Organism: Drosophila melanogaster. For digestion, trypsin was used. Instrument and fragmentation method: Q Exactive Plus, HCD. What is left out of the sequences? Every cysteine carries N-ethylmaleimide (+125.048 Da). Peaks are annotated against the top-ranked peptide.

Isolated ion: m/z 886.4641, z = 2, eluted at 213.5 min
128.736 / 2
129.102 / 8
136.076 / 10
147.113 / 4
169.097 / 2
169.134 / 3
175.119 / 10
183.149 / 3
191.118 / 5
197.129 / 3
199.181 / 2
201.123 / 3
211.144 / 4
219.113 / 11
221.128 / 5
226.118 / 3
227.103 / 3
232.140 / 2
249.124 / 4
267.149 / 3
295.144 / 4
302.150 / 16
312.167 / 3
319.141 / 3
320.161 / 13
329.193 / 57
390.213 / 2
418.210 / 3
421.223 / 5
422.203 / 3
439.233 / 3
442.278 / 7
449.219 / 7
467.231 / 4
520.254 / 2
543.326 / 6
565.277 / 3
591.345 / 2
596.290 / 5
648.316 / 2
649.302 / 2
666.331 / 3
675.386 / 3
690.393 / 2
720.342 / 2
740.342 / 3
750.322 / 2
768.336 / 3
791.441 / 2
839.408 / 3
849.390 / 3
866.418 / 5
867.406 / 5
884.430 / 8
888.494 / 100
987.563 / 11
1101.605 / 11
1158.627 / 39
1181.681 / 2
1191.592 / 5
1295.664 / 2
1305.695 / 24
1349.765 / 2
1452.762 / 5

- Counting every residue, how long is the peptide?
  It contains 16 residues.

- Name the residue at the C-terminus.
  Arginine (R).

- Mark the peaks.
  [(175.119, "y1 +R"), (232.140, "y2 +G"), (329.193, "y3 +P"), (442.278, "y4 +I"), (543.326, "y5 +T"), (690.393, "y6 +F"), (791.441, "y7 +T"), (888.494, "y8 +P"), (987.563, "y9 +V"), (1101.605, "y10 +N"), (1158.627, "y11 +G"), (1305.695, "y12 +F"), (1452.762, "y13 +F"), (219.113, "b2 +FA"), (320.161, "b3 +T"), (467.231, "b4 +F"), (884.430, "b8"), (312.167, "y3-NH3"), (302.150, "b3-H2O"), (449.219, "b4-H2O"), (596.290, "b5-H2O"), (768.336, "b7-NH3"), (866.418, "b8-H2O"), (867.406, "b8-NH3"), (191.118, "a2"), (439.233, "a4"), (169.134, "int. VP-CO"), (183.149, "int. IP-CO"), (197.129, "int. VP"), (211.144, "int. IP"), (221.128, "int. TF-CO"), (249.124, "int. TF"), (267.149, "int. FF-CO"), (295.144, "int. FF"), (319.141, "int. FGN"), (418.210, "int. FGNV")]

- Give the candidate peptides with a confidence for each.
  FATFFGNVPTFTIPGR
Estimated probability: 0.99

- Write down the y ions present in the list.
  y1, y2, y3, y4, y5, y6, y7, y8, y9, y10, y11, y12 and y13.

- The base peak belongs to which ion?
  mz=888.494; ion=y8; description=the last 8 residues (PTFTIPGR), charge 1+

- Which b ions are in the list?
  b2, b3, b4 and b8.